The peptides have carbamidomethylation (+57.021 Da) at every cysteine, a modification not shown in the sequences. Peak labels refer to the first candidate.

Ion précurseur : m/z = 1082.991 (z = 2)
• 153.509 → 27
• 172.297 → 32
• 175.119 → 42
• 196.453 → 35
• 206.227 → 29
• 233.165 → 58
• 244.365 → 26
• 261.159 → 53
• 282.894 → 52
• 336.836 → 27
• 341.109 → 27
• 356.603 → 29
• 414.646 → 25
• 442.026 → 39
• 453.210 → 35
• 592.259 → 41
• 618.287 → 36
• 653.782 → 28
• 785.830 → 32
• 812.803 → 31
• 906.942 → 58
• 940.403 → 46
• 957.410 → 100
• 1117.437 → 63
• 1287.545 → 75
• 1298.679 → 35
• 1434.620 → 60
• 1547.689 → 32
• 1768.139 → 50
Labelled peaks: {"y(5)": 592.259, "y(8) +PHM": 957.410, "y(9) +C": 1117.437, "y(11) +GI": 1287.545, "y(12) +F": 1434.620, "y(13) +I": 1547.689, "b(2) +FI": 261.159, "b(5) +QDN": 618.287, "a(2)": 233.165}
Best hit: FIQDNIFGICPHMTDDNK, 0.90
Molecular formula: C94H141N25O30S2
Calculated monoisotopic mass: 2163.9718 Da
Intensity explained: 42%
Cleavages seen: 7 of 17
Protein's organism: Sparus aurata
Observed mass: 2163.967 Da
Residues whose order the peaks leave open: F1-I2, Q3-N5, G8-I9, P11-M13, T14-K18

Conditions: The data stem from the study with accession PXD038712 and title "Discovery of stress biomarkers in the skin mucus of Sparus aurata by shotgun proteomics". Source species: Sparus aurata. Experimental condition: material: skin mucus; treatment: hypoxia. Proteins were cut into peptides with trypsin. Instrument | Q Exactive.